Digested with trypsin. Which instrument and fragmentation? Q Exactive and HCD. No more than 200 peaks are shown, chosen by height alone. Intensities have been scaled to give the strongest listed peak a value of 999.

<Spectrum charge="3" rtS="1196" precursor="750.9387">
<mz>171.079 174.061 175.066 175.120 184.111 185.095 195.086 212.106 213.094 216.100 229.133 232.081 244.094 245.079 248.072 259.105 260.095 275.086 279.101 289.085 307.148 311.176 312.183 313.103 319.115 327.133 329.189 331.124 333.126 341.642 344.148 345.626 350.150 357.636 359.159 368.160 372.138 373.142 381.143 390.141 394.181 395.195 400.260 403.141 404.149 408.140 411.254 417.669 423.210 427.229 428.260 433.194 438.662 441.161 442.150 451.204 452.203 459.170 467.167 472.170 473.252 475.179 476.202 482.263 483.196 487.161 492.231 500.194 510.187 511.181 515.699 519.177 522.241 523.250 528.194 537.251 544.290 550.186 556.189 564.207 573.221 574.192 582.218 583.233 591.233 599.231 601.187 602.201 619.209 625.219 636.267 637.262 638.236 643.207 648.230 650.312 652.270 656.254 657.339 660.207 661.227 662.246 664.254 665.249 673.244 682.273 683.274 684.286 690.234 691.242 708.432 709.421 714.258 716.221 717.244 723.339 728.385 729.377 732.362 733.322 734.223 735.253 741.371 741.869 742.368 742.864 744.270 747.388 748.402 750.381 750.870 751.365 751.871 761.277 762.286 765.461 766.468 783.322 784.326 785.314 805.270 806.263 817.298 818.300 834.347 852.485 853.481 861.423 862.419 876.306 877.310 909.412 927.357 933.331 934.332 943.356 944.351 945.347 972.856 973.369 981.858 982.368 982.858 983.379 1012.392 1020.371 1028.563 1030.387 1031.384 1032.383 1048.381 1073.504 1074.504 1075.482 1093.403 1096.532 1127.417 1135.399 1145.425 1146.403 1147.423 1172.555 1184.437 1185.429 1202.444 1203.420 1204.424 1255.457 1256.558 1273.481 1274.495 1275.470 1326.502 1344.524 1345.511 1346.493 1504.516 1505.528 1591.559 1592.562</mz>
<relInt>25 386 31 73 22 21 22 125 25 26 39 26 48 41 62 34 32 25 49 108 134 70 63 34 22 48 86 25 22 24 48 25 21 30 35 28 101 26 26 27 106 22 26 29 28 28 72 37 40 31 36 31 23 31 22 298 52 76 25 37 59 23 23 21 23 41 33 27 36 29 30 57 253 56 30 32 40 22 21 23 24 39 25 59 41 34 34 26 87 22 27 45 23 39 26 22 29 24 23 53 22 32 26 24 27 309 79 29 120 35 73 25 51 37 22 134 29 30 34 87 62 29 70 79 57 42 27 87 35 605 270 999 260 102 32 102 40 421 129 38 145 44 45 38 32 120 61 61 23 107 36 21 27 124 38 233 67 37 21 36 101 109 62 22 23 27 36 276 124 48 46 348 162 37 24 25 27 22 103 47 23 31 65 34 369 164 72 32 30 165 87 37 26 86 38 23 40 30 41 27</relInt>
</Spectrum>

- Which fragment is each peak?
  174.061 b1, 175.066 b1 iso1, 184.111 internal PN-CO, 212.106 internal PN, 216.100 internal AGS, 244.094 internal AGD, 248.072 internal C[Carbamidomethyl]S, 275.086 internal NC[Carbamidomethyl], 289.085 b2, 307.148 y2, 327.133 internal DPN, 333.126 y6-NH3++, 341.642 y6++, 372.138 internal PNC[Carbamidomethyl], 373.142 internal PNC[Carbamidomethyl] iso1, 394.181 y3, 433.194 y4-H2O, 451.204 y4, 452.203 y4 iso1, 459.170 internal PNC[Carbamidomethyl]S, 500.194 b4, 515.699 y9++, 522.241 y5, 523.250 y5 iso1, 564.207 y10-H2O++, 573.221 y10++, 664.254 y6-H2O, 682.273 y6, 683.274 y6 iso1, 744.270 y14-NH3++, 783.322 y7, 784.326 y7 iso1, 876.306 y16++, 933.331 y17++, 943.356 y8, 944.351 y8 iso1, 945.347 y8 iso2, 972.856 y18-H2O++, 981.858 y18++, 982.368 y18++ iso1, 1012.392 y9-H2O, 1030.387 y9, 1031.384 y9 iso1, 1032.383 y9 iso2, 1127.417 y10-H2O, 1145.425 y10, 1184.437 y11-H2O, 1202.444 y11, 1203.420 b11-H2O, 1204.424 b11-H2O iso1, 1255.457 y12-H2O, 1273.481 y12, 1274.495 y12 iso1, 1326.502 y13-H2O, 1344.524 y13, 1591.559 y15, 1592.562 y15 iso1

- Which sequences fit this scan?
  {"[Acetyl]-MDPNC[Carbamidomethyl]SC[Carbamidomethyl]AAGDSC[Carbamidomethyl]TC[Carbamidomethyl]AGSC[Carbamidomethyl]K": "99%"}